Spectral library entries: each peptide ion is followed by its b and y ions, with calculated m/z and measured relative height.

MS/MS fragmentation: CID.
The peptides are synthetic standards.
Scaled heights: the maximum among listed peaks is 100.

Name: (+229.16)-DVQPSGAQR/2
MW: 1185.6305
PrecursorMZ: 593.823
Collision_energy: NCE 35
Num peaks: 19
175.119 9 y1
259.638 1 y5 2+
303.178 3 y2
345.197 37 b1
372.193 1 y7 2+
374.215 3 y3
421.728 2 y8 2+
431.236 5 y4
444.266 23 b2
518.268 4 y5
572.324 100 b3
615.321 44 y6
669.377 2 b4
743.379 18 y7
756.409 12 b5
813.430 10 b6
842.448 42 y8
884.468 20 b7
1012.526 22 b8

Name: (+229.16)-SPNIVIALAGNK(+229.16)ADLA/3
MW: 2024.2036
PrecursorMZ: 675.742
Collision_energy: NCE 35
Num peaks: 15
389.203 8 y4
528.298 8 b3
586.845 32 y10 2+
641.382 28 b4
643.388 24 y11 2+
740.450 8 b5
746.461 4 y5
819.011 100 b12 2+
853.534 8 b6
855.012 36 y15 2+
860.504 8 y6
912.043 92 b14 2+
917.525 36 y7
924.572 4 b7
988.562 8 y8

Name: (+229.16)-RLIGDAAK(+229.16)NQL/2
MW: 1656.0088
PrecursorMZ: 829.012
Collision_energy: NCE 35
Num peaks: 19
386.271 5 b1
499.355 2 b2
523.296 1 y8 2+
612.439 4 b3
642.414 11 b8 2+
669.461 3 b4
699.435 21 b9 2+
731.461 4 y4
763.464 37 b10 2+
784.488 100 b5
802.498 5 y5
855.525 4 b6
873.536 94 y6
926.562 3 b7
988.562 2 y7
1045.584 7 y8
1158.668 5 y9
1271.752 8 y10
1283.820 1 b8

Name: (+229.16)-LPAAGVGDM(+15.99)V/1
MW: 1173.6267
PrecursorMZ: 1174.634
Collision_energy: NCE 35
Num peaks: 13
343.254 3 b1
440.307 1 b2
511.344 10 b3
536.238 1 y5
582.381 15 b4
593.260 3 y6
639.403 12 b5
664.297 5 y7
738.471 26 b6
795.493 6 b7
832.387 78 y9
910.520 100 b8
1057.555 14 b9

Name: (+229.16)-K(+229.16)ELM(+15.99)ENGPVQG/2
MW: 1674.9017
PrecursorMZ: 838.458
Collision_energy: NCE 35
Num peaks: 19
400.219 4 y4
457.241 3 y5
553.320 3 b5 2+
571.283 3 y6
587.428 8 b1
610.341 9 b6 2+
638.852 8 b7 2+
687.379 8 b8 2+
700.326 7 y7
716.471 7 b2
736.913 58 b9 2+
800.942 100 b10 2+
960.445 2 y9
976.590 4 b4
1089.488 2 y10
1105.633 6 b5
1219.676 6 b6
1276.697 6 b7
1472.818 2 b9

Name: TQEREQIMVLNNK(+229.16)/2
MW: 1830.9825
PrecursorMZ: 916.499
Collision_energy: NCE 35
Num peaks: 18
359.156 2 b3
376.276 9 y1
490.319 3 y2
530.823 4 y7 2+
594.852 2 y8 2+
604.362 2 y3
671.843 1 b11 2+
728.864 6 b12 2+
737.424 1 y10 2+
772.358 2 b6
816.514 2 y5
865.975 4 y12 2+
885.442 100 b7
1228.635 5 b10
1342.678 4 b11
1456.721 3 b12
1473.841 1 y10
1602.884 2 y11

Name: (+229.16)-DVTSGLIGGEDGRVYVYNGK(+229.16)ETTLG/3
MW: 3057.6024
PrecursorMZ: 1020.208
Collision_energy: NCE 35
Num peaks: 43
345.197 14 b1
444.266 7 b2
545.313 7 b3
632.345 6 b4
655.861 1 y10 2+
689.367 13 b5
743.889 11 b13 2+
793.423 5 b14 2+
802.451 27 b6
864.978 4 y13 2+
874.954 8 b15 2+
877.519 5 y6
893.488 100 y14 2+
915.535 24 b7
924.489 15 b16 2+
934.541 13 y7
951.002 14 y15 2+
972.556 10 b8
1006.020 8 b17 2+
1029.578 3 b9
1044.034 4 y17 2+
1048.584 8 y8
1063.042 10 b18 2+
1072.545 19 y18 2+
1091.552 3 b19 2+
1129.087 13 y19 2+
1158.620 11 b10
1185.629 6 y20 2+
1211.647 14 y9
1214.140 8 y21 2+
1257.656 18 y22 2+
1270.182 2 b20 2+
1273.647 62 b11
1308.179 25 y23 2+
1310.715 7 y10
1330.669 2 b12
1334.703 2 b21 2+
1357.714 21 y24 2+
1435.750 2 b23 2+
1473.779 5 y11
1572.847 4 y12
1785.970 3 y14
1847.970 1 b16

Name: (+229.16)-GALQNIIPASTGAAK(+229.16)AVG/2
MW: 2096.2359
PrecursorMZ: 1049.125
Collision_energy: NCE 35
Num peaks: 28
358.229 3 b2
471.313 4 b3
599.371 9 b4
603.403 4 y4
674.440 3 y5
713.414 26 b5
745.477 2 y6
802.498 6 y7
826.498 50 b6
870.514 2 y16 2+
903.546 5 y8
906.033 2 y17 2+
926.556 28 b15 2+
939.582 74 b7
962.075 21 b16 2+
990.578 8 y9
1011.609 23 b17 2+
1061.615 2 y10
1107.672 4 b9
1158.668 100 y11
1194.704 2 b10
1271.752 23 y12
1295.752 2 b11
1384.836 5 y13
1423.811 2 b13
1494.848 2 b14
1498.879 5 y14
1626.938 3 y15

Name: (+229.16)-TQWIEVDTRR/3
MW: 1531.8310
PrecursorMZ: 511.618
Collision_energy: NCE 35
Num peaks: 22
166.114 1 y2 2+
175.119 21 y1
216.638 100 y3 2+
274.151 4 y4 2+
331.220 5 y2
388.206 9 y6 2+
432.268 11 y3
444.749 7 y7 2+
459.276 33 b2
537.788 4 y8 2+
547.295 11 y4
601.817 10 y9 2+
645.356 63 b3
646.363 30 y5
679.867 49 b9 2+
758.440 42 b4
775.406 8 y6
887.482 35 b5
888.490 14 y7
986.551 3 b6
1101.578 40 b7
1202.628 1 y9